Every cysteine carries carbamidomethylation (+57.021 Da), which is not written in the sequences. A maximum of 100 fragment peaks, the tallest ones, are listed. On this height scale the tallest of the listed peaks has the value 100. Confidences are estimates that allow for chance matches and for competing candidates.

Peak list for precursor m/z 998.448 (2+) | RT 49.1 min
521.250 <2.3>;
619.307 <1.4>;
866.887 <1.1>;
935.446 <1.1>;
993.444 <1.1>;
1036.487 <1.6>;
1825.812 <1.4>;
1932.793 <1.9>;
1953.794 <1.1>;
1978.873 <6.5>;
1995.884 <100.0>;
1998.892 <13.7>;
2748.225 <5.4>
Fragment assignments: 1995.884 precursor; 521.250 y4; 1036.487 y8; 935.446 y7
Peptide: YTIQDDSHTEWVSCVR
Conf.: low
Could also be: none
Measured neutral mass: 1994.881 Da

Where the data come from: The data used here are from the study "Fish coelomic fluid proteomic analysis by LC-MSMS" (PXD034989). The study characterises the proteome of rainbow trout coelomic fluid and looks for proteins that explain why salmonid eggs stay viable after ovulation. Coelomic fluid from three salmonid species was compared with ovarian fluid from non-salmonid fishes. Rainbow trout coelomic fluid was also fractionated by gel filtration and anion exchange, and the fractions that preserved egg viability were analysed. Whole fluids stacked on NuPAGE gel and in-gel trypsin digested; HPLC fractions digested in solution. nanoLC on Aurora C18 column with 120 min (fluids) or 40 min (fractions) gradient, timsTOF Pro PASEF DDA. Proteolysis: trypsin. Instrument used: timsTOF Pro.